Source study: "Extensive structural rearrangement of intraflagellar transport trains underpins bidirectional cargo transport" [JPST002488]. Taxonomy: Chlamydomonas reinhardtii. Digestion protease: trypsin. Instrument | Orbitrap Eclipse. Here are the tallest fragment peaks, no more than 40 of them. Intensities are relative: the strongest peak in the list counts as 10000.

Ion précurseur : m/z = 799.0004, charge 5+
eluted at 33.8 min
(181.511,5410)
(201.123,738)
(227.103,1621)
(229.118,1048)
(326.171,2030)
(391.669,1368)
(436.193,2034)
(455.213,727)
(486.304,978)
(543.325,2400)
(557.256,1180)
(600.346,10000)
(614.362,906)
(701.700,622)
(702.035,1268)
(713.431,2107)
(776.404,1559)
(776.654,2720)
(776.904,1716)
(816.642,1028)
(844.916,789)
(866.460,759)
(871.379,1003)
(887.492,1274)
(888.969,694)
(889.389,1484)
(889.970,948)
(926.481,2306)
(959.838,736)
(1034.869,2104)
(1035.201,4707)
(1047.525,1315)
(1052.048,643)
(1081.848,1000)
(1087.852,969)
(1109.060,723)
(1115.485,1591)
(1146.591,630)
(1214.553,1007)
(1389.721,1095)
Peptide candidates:
#1 VEGEAASSSAPEVPVEEPGKGANKFTYLVC(+57.02)SSLGGPLTR	0.90
Elemental formula: C173H276N46O60S
Calculated monoisotopic mass: 3989.9681 Da
Precursor error: -0.6 ppm
Matched intensity: 60%
Bond coverage: 12 of 38
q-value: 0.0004
Source protein: Flagellar radial spoke protein 4 (RSP4, Q01656)
Residues: 192-230
Neutral mass: 3989.966 Da
Order not shown by the fragments: V1-E2, G3-A6, S7-A10, P11-E12, P14-L28, P36-R39
Peaks accounted for: y6+ at 600.346, y29+++ M+1 at 1035.201, y5+ at 543.325, y26+++ at 926.481, y7+ at 713.431, y29+++ at 1034.869, int. PEV at 326.171, int. PE at 227.103, b12+ at 1115.485, b10+ at 889.389, y10+ at 1047.525, y9+ at 887.492, b6+ at 557.256, b2+ at 229.118, b13+ at 1214.553, b10-H2O+ at 871.379, y4+ at 486.304, a2+ at 201.123, int. PVEE at 455.213, y11+ at 1146.591